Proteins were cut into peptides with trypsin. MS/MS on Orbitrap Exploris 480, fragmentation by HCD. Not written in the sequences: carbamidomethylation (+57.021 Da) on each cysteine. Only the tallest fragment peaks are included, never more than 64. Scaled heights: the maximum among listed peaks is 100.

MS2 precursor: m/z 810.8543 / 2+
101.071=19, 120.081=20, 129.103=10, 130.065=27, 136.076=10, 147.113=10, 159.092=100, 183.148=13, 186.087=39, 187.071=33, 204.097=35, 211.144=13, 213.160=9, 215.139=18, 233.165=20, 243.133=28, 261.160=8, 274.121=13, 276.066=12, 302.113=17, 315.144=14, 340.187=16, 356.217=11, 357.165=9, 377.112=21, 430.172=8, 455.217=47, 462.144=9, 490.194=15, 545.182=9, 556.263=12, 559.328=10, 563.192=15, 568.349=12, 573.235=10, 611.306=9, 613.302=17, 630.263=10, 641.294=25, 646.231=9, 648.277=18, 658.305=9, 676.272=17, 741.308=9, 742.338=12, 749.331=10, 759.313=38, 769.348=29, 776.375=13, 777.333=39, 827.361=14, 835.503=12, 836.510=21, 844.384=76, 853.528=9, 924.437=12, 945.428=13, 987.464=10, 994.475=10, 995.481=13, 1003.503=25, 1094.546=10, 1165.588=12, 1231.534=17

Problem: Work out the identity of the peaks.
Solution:
204.097 y2 +QG
844.384 y7
945.428 y8 +T
215.139 b2 +LT
490.194 b4 +CD
676.272 b5 +W
777.333 b6 +T
987.464 b8 +PI
1231.534 b10 +ED
186.087 y2-H2O
187.071 y2-NH3
827.361 y7-NH3
357.165 b3-H2O
759.313 b6-H2O
648.277 a5
749.331 a6
340.187 PIE internal
377.112 TCD internal
430.172 DWQ internal
455.217 PIED internal
462.144 CDW internal
563.192 TCDW internal
641.294 PIEDW internal
769.348 PIEDWQ internal
101.071 imm Q
159.092 imm W

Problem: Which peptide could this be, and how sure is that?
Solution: LTCDWTPIEDWQG (confident, 99%)

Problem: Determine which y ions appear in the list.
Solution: y2, y7 and y8.